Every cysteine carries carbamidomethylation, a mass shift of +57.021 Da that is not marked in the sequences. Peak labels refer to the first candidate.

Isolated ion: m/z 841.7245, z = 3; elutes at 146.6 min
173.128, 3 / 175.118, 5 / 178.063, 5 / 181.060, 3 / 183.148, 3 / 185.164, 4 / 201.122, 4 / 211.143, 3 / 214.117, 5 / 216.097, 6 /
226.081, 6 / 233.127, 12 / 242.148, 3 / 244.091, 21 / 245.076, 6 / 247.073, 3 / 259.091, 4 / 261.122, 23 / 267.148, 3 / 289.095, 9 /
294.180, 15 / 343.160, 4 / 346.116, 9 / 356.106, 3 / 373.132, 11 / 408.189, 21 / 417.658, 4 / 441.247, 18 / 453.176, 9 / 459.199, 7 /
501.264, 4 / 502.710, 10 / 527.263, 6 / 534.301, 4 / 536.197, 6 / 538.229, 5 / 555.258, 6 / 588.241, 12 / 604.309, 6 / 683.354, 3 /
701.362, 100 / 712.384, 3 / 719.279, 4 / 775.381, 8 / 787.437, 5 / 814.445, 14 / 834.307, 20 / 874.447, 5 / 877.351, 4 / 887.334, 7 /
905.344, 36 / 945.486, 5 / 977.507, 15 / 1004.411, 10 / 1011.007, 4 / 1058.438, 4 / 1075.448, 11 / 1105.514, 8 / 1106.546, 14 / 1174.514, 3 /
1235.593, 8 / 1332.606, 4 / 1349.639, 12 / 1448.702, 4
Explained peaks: 701.362: y5; 905.344: b8; 261.122: int PY; 408.189: int PYF; 244.091: int NE; 834.307: b7; 441.247: y3; 977.507: y7; 294.180: y2; 814.445: y6; 1106.546: y8; 233.127: int PY-CO; 588.241: b5; 1349.639: y10; 373.132: int NEE; 1075.448: b10; 1004.411: b9; 346.116: b3; 289.095: b2; 1235.593: y9; 887.334: b8-H2O; 459.199: b4; 226.081: int NE-H2O; 216.097: int NE-CO; 604.309: y4; 555.258: int PYFF; 536.197: int NEEY; 214.117: int VN; 259.091: int EE; 719.279: b6; 343.160: int VNE; 877.351: a8; 1332.606: y10-NH3; 1448.702: y11; 247.073: int MD; 1174.514: b11; 242.148: int AVA; 183.148: int IP-CO; 211.143: int IP
Match: CQGLEMDAVAVNEEYIPYFFK (almost certain)
Bonds covered: 18 of 20
Order not fixed by the main ion series: C1-Q2, F20-K21

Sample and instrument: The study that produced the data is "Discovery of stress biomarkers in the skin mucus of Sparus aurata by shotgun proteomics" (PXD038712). Sample: Sparus aurata. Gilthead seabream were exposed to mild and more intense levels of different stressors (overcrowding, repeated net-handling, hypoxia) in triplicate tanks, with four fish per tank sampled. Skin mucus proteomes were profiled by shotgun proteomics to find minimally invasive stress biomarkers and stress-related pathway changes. Experimental condition: material: skin mucus; treatment: hypoxia. The digest was prepared with trypsin. The instrument used was Q Exactive.